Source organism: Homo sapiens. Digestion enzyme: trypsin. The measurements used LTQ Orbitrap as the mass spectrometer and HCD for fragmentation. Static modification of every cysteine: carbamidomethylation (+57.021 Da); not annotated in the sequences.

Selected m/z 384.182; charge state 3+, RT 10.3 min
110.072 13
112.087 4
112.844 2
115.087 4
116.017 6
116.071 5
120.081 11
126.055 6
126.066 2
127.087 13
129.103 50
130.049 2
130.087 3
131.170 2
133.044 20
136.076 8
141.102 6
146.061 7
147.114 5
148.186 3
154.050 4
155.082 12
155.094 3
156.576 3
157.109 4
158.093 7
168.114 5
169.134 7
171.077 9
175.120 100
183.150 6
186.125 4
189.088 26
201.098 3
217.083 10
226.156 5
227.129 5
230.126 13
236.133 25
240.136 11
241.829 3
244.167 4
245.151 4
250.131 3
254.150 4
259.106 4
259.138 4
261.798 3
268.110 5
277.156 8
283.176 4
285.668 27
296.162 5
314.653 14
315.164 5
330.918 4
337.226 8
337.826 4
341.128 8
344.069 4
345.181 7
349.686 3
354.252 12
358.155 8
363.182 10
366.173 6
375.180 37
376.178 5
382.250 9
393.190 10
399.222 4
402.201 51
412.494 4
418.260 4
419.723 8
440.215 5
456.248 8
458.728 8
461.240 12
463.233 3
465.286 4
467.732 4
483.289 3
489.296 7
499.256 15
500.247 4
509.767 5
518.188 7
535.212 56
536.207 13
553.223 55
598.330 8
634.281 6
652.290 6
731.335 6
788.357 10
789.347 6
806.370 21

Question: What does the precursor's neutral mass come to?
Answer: Neutral mass = 3 × (m/z − 1.00728) = 1149.524 Da.

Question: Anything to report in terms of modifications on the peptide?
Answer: Yes, record dioxidation on W8.

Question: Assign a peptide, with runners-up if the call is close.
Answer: SEKGPVCW(diox)R (prob. 0.90)

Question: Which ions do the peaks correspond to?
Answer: y(1) (175.120), y(3)-H2O (535.212), y(3) (553.223), b(4) (402.201), y(5)²⁺ (375.180), a(2) (189.088), y(6) (806.370), C(cam) immonium (133.044), b(5) (499.256), y(3)-NH3 (536.207), y(2) (393.190), b(2) (217.083), internal KGPV (382.250), b(6) (598.330), y(1)-NH3 (158.093), b(3) (345.181), y(6)-NH3 (789.347), y(4) (652.290), y(4)-H2O (634.281), y(7)²⁺ (467.732), y(1)-H2O (157.109), R-NH3 immonium (112.087), internal GPV (254.150), b(5)²⁺ (250.131)